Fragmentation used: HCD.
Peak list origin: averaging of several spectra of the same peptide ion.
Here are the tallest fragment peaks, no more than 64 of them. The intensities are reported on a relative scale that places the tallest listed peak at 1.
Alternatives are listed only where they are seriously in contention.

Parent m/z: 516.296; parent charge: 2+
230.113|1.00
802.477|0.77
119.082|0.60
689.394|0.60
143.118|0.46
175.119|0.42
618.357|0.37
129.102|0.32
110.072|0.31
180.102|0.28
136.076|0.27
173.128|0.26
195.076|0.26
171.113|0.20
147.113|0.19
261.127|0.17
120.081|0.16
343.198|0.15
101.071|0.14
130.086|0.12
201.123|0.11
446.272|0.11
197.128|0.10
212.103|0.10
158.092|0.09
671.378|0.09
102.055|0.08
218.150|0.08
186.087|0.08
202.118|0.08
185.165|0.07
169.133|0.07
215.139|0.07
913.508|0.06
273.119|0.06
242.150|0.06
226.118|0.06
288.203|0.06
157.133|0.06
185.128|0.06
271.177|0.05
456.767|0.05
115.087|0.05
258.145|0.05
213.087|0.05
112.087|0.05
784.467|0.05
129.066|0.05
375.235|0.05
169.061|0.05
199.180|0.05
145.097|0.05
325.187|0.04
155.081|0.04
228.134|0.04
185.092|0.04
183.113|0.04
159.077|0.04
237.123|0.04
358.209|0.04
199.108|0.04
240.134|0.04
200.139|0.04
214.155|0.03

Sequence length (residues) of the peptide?
It contains 10 residues.

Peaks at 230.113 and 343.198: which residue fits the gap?
Spacing 113.085 -> leucine or isoleucine (L/I), residue mass 113.084.

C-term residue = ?
Arginine, i.e. R.

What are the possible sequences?
TQLATAASLR (prob. 99%)

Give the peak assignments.
imm Q 101.071
imm R-NH3 112.087
internal LA-CO 157.133
y1-NH3 158.092
internal AS 159.077
internal SL-CO 173.128
y1 175.119
internal SL-H2O 183.113
internal LA 185.128
internal SL 201.123
a2 202.118
b2-H2O 212.103
b2-NH3 213.087
internal QL-CO 214.155
b2 230.113
internal QL 242.150
y2-NH3 271.177
y2 288.203
b3-H2O 325.187
b3 343.198
y3-NH3 358.209
y3 375.235
y4 446.272
y9-H2O++ 456.767
y6 618.357
y7-H2O 671.378
y7 689.394
y8-H2O 784.467
y8 802.477
y9-NH3 913.508